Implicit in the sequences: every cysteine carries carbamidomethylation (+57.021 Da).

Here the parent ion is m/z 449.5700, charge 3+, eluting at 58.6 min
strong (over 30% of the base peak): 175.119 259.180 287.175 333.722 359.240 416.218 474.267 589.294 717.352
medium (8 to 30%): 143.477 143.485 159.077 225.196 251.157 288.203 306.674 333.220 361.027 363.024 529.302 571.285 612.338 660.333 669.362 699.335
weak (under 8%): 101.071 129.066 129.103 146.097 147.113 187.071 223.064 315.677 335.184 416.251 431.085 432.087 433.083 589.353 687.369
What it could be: {"[Delta:H(2)C(2)]-LFEITGADDAIR": "good, 90%"}
Modified residues: an acetaldehyde adduct on the N-terminus; Matched intensity: 71%; Bond coverage: 10 of 11; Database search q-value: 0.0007; Species: Caenorhabditis elegans; Observed mass: 1345.688 Da; Order taken from the database: L1-F2
Fragment ions: 175.119 = y1 | 288.203 = y2 | 359.240 = y3 | 474.267 = y4 | 589.294 = y5 | 660.333 = y6 | 717.352 = y7 | 287.175 = b2 | 416.218 = b3 | 529.302 = b4 | 687.369 = b6 | 571.285 = y5-H2O | 699.335 = y7-H2O | 612.338 = b5-H2O | 669.362 = b6-H2O | 259.180 = a2 | 101.071 = internal GA-CO | 129.066 = internal GA | 159.077 = internal TG | 187.071 = internal AD

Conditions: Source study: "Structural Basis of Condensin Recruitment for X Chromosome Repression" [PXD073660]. Taxon: Caenorhabditis elegans. The proteins had been digested by trypsin. Run on Orbitrap Ascend.